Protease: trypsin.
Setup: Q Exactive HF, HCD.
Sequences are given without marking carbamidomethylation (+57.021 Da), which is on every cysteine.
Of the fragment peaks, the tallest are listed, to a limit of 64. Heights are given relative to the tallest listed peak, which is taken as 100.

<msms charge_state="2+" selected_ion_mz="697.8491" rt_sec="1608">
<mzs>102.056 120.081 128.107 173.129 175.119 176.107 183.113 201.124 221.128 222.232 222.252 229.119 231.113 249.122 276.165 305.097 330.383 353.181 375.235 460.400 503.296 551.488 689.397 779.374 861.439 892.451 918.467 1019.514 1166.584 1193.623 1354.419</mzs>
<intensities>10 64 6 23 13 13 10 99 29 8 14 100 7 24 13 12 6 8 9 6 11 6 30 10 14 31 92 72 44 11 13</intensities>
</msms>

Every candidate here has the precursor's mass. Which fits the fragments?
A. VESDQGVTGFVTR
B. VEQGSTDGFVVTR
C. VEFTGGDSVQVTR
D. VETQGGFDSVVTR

Result: C, VEFTGGDSVQVTR. The b and y ions that match come to 5 for A, 5 for B, 10 for C and 5 for D.

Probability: 0.99
Interpreted peaks: 102.056 = imm. E; 120.081 = imm. F; 175.119 = y1; 201.124 = a2; 221.128 = int FT-CO; 229.119 = b2; 231.113 = int FT-H2O; 249.122 = int FT; 276.165 = y2; 375.235 = y3; 503.296 = y4; 689.397 = y6; 861.439 = y8; 918.467 = y9; 1019.514 = y10; 1166.584 = y11